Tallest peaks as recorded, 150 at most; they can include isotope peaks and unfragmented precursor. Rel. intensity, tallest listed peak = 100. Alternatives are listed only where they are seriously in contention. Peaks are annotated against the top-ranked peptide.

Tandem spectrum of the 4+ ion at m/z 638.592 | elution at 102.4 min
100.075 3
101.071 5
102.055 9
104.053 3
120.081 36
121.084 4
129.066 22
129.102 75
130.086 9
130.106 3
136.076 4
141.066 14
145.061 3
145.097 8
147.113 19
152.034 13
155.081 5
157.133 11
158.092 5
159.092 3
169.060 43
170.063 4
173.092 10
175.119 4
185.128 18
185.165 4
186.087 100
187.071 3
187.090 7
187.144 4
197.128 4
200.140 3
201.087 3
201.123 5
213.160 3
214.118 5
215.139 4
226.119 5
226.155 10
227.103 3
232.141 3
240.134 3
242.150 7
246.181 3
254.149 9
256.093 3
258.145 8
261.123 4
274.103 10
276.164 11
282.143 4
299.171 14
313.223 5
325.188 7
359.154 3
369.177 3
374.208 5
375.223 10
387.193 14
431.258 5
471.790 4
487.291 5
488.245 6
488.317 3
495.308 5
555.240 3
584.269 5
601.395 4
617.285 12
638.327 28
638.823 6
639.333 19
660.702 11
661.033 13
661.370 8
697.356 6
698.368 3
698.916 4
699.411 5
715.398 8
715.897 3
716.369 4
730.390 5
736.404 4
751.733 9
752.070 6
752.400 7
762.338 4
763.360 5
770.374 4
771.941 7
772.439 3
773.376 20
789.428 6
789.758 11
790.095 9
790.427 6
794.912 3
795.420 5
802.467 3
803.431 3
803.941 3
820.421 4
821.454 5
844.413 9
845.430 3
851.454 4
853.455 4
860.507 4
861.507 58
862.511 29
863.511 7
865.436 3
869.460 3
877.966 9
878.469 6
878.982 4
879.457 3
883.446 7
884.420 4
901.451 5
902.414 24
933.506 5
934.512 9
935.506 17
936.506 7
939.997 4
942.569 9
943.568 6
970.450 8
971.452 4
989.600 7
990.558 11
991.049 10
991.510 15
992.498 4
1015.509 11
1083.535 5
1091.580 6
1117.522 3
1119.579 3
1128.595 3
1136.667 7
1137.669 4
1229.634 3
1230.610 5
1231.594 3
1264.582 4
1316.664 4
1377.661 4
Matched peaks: y1 +K 147.113, y3 +VE 375.223, y5 +II 601.395, y7 +PY 861.507, y7^2 431.258, y8 +K 989.600, y8^2 495.308, y9 +F 1136.667, y11^2 +LF 698.916, y14^2 +QDD 877.966, y16^2 +PK 990.558, y16^3 660.702, y18^2 +SD 1091.580, y19^3 +A 751.733, y20^3 +L 789.428, b2 +GQ 186.087, b3 +L 299.171, y1-H2O 129.102, y1-NH3 130.086, y2-H2O 258.145, y14-NH3^2 869.460, y15-NH3^2 933.506, b2-NH3 169.060, b3-NH3 282.143, b6-NH3 555.240, b14-NH3^2 773.376, a2 158.092, internal LA-CO 157.133, internal LA 185.128, internal IV-CO 185.165, internal IV 213.160, internal PK 226.155, internal QL 242.150, internal ASD-H2O 256.093, internal PY 261.123, internal ASD 274.103, internal PYI 374.208, internal PYII 487.291, internal PKQDD 584.269, internal PKQDDL 697.356, internal PYIIVE 715.398, imm Q 101.071, imm E 102.055, imm F 120.081, imm Y 136.076, imm F 13C 121.084, y1-H2O 13C 130.106, b2-NH3 13C 170.063, b2 13C 187.090, y16^3 13C 661.033, y16^3 13C2 661.370, y11^2 13C 699.411, y19^3 13C 752.070, y19^3 13C2 752.400, y20^3 13C 789.758, y20^3 13C2 790.095, y20^3 13C3 790.427, y7 13C 862.511, y7 13C2 863.511, y14^2 13C 878.469, y9 13C 1137.669
Sequence: GQLASDPKQDDLFFKPYIIVEK
ID confidence: 99%
Modified residues: none
Monoisotopic mass: 2550.3370 Da
Backbone bonds with an ion: 12 of 21
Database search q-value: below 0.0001
Precursor neutral mass: 2550.339 Da
Order taken from the database: G1-Q2, S5-D6, P7-K8, Q9-D11, L12-F13, P16-Y17, V20-E21

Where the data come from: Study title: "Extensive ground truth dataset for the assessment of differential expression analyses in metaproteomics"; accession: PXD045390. The proteins had been digested by trypsin. Note that the data were acquired on Orbitrap Exploris 480 with HCD fragmentation.